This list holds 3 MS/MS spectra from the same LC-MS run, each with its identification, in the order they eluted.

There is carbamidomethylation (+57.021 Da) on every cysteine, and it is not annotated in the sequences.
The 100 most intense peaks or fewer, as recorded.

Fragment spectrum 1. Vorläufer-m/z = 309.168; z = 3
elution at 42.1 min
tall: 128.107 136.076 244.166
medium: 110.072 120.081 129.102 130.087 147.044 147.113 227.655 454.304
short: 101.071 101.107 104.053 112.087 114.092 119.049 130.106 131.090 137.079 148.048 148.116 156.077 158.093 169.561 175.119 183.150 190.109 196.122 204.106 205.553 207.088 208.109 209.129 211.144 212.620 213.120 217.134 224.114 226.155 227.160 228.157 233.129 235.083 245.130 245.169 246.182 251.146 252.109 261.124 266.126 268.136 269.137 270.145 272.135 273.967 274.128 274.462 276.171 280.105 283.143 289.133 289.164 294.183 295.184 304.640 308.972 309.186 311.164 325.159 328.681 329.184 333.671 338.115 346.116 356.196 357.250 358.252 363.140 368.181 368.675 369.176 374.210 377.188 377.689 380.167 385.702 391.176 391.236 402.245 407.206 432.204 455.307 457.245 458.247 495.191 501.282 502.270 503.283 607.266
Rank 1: (+42.01)-LNHQPFK [85%]
Ions assigned: y1 +K = 147.113, y2 +F = 294.183, y3 +P = 391.236, y3++ = 196.122, y5++ +HQ = 328.681, y6++ +N = 385.702, b2 +(+42.01)-LN = 270.145, b3 +H = 407.206, b3++ = 204.106, b4++ +Q = 268.136, y1-H2O = 129.102, y1-NH3 = 130.087, y2-H2O = 276.171, y3-NH3 = 374.210, y4-H2O = 501.282, y4-NH3 = 502.270, y6-NH3++ = 377.188, a1 = 128.107, internal NHQ = 380.167, Q immonium = 101.071, K immonium = 101.107, H immonium = 110.072, F immonium = 120.081, y1-H2O M+1 = 130.106, y1-NH3 M+1 = 131.090, y1 M+1 = 148.116, y2 M+1 = 295.184, y5++ M+1 = 329.184, y6-NH3++ M+1 = 377.689

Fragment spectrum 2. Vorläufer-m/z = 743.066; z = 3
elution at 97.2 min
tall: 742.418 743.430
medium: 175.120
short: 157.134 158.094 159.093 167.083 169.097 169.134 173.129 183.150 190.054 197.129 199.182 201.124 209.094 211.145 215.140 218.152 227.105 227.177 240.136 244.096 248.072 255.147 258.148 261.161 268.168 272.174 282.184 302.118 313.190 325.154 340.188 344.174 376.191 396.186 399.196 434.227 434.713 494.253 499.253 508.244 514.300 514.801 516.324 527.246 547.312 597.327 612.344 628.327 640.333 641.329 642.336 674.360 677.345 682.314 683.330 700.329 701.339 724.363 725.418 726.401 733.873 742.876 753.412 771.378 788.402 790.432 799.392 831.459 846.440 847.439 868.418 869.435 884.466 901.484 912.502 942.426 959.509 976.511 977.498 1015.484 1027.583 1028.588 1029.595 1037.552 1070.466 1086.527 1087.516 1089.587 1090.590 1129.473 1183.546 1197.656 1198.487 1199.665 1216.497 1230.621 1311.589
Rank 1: TSHSSSLPAFAIPVSNEIIQK with an M+1 precursor [99%]
Ions assigned: y7 = 831.459, y9 +PV = 1027.583, y9++ = 514.300, b7 = 700.329, b8++ +P = 399.196, b9 +A = 868.418, b9++ = 434.713, b10 +F = 1015.484, b10++ = 508.244, b11 +A = 1086.527, b19++ = 976.511, y2-NH3 = 258.148, y8-H2O = 912.502, b7-H2O = 682.314, internal LPA = 282.184, internal PVSNE = 527.246, internal PVSNEI = 640.333, y9++ M+1 = 514.801, b7 M+1 = 701.339, y9 M+1 = 1028.588, y9 M+2 = 1029.595

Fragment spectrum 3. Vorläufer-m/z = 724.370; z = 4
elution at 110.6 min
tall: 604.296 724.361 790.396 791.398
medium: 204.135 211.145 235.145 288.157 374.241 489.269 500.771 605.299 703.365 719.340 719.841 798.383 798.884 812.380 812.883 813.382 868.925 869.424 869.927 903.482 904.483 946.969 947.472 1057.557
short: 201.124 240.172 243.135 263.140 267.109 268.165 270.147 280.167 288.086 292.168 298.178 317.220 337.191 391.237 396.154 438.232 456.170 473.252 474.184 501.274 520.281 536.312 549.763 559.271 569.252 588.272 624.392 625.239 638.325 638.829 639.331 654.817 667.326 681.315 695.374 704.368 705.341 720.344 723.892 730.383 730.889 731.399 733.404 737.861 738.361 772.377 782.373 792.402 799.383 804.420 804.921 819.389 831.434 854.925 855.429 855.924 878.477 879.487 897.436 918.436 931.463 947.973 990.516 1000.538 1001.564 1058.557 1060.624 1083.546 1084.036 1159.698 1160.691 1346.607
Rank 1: VYKEFDFIEHEWLVGPISVDDGIGK with an M+2 precursor [99%]
Ions assigned: y2 +GK = 204.135, y3 +I = 317.220, y4 +G = 374.241, y5 +D = 489.269, y6 +D = 604.296, y7 +V = 703.365, y8 +S = 790.396, y9 +I = 903.482, y10 +P = 1000.538, y10++ = 500.771, y11 +G = 1057.557, b2 +VY = 263.140, b3 +K = 391.237, b4 +E = 520.281, b6 +FD = 782.373, b10++ = 654.817, b11++ +E = 719.340, b12++ +W = 812.380, b13++ +L = 868.925, b15++ +VG = 946.969, a2 = 235.145, internal IS = 201.124, internal PI = 211.145, internal IE = 243.135, internal EH = 267.109, internal GPI = 268.165, internal PIS-H2O = 280.167, internal DDG = 288.086, internal YK = 292.168, internal PIS = 298.178, internal EHE = 396.154, y10++ M+1 = 501.274, y6 M+1 = 605.299, y7 M+1 = 704.368, b11++ M+1 = 719.841, b11++ M+2 = 720.344, y8 M+1 = 791.398, y8 M+2 = 792.402, b12++ M+1 = 812.883, b12++ M+2 = 813.382, b13++ M+1 = 869.424, b13++ M+2 = 869.927, y9 M+1 = 904.483, b15++ M+1 = 947.472, b15++ M+2 = 947.973, y11 M+1 = 1058.557

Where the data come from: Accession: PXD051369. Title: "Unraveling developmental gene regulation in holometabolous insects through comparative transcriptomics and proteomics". The specimen is from Bombyx mori. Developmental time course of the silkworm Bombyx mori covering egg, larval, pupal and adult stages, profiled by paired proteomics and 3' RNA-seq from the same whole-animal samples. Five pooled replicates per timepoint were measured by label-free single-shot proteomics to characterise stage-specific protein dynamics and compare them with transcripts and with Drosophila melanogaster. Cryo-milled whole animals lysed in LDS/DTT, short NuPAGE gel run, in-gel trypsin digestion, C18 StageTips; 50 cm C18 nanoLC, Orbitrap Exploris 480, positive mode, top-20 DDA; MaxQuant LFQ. Recorded for this sample: material: whole animal; time: pupa, day 3 post-pupation; stage: pupa. For digestion, trypsin was used. Setup: Orbitrap Exploris 480, HCD.